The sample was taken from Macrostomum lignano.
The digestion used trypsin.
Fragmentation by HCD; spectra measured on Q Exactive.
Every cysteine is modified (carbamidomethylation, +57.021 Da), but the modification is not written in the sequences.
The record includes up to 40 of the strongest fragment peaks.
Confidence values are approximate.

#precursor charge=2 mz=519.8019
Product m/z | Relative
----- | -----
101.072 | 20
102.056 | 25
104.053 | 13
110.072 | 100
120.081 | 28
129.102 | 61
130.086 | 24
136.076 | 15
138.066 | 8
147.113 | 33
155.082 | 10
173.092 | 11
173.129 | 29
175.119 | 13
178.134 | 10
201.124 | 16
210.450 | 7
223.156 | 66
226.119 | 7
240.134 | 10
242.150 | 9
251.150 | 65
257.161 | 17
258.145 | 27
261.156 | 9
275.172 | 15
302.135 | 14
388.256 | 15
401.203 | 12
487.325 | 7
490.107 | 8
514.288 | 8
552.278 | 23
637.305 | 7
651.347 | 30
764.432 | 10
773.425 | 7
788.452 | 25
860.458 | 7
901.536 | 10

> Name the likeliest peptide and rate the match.
- HLTAEVLQK (almost certain, 99%)

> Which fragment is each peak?
imm Q 101.072, imm E 102.056, imm H 110.072, y1-H2O 129.102, y1-NH3 130.086, y1 147.113, int(TA-H2O) 155.082, int(TA) 173.092, a2 223.156, int(LQ) 242.150, b2 251.150, y2-H2O 257.161, y2-NH3 258.145, y2 275.172, int(TAE) 302.135, y3 388.256, int(TAEV) 401.203, y4 487.325, b5 552.278, b6 651.347, b7 764.432, y7 788.452, y8 901.536

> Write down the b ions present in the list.
b2, b5, b6 and b7.

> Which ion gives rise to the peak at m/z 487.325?
The identity of the m/z 487.325 peak is y4: the last 4 residues (VLQK), charge 1+.

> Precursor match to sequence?
Calculation gives m/z 519.8007, hence an error of +2.2 ppm.